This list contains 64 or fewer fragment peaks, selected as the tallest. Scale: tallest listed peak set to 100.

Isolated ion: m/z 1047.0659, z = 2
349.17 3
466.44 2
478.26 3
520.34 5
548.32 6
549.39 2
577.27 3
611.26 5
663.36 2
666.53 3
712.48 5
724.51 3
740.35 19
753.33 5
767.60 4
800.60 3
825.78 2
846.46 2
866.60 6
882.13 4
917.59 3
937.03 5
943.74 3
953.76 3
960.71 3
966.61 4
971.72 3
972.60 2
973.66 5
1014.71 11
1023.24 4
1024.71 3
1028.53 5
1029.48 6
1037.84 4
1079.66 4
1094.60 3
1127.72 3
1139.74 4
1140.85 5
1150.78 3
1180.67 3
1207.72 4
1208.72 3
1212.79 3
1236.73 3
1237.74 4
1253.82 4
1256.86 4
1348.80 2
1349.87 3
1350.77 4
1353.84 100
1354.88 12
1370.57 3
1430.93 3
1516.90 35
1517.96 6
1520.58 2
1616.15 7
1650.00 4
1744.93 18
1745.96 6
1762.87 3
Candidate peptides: {"[Carbamidomethyl]-YKEVYPELAEQLELAIK": "good"}
Molecular formula: C97H153N21O30
Monoisotopic mass: 2092.1092 Da
Precursor mass error: +3.8 ppm
Explained intensity: 61%
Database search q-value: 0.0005
Protein: Transketolase (tkt, P45694)
Measured neutral mass: 2092.117 Da
Stretches of unproven order: Y1-K2, E10-E13, A15-K17
Assignments:
  1353.84 y12
  1516.90 y13
  740.35 b5
  1744.93 y15 or b14-H2O
  1354.88 y12 M+1
  1014.71 y9
  1616.15 y14
  1517.96 y13 M+1
  712.48 a5
  1079.66 b8
  1650.00 b13
  1256.86 y11
  966.61 b7
  1150.78 b9
  577.27 b4
  478.26 b3
  1762.87 b14
  1127.72 y10
  943.74 y8
  349.17 b2

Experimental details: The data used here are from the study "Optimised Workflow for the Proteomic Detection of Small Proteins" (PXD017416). The material is from Bacillus subtilis subsp. subtilis str. 168. The sample: strain: 168 trp+; material: cells; extract: trypsin digest; method: LTQ Orbitrap Elite, CID. Peptides were generated by digestion with trypsin. The fragmentation method was CID. Fragment m/z values are accurate only to about 0.5.